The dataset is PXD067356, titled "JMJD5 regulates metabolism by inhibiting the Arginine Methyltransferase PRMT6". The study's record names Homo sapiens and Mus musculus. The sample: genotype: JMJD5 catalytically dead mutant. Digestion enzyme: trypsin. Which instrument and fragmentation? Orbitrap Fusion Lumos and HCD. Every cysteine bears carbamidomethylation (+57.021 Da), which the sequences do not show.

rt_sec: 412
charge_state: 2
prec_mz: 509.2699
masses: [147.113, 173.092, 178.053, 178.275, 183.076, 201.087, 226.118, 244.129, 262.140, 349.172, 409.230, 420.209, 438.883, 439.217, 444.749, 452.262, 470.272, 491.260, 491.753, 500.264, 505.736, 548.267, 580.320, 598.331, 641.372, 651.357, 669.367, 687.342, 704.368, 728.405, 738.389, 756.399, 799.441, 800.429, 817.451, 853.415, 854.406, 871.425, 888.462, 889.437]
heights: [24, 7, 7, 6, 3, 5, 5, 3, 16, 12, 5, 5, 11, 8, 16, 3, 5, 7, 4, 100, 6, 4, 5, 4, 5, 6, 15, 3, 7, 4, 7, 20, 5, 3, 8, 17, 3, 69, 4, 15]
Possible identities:
  EALRQASDK: 0.99
Modified residues: none | Molecular formula: C41H72N14O16 | Theoretical neutral mass: 1016.5251 Da | Mass error: +0.2 ppm | Explained intensity: 84% | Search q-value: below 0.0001 | Residues whose order the peaks leave open: none
Annotation:
y1 147.113
a2 173.092
b2-18 183.076
b2 201.087
y2-18 244.129
y2 262.140
y3 349.172
y7^2 409.230
y4 420.209
y8^2 444.749
b4-18 452.262
b4 470.272
precursor-18^2 500.264
y5 548.267
b5-18 580.320
b5 598.331
a6 641.372
b6-18 651.357
b6 669.367
y6-17 687.342
y6 704.368
a7 728.405
b7-18 738.389
b7 756.399
y7-18 799.441
y7-17 800.429
y7 817.451
b8-18 853.415
b8-17 854.406
b8 871.425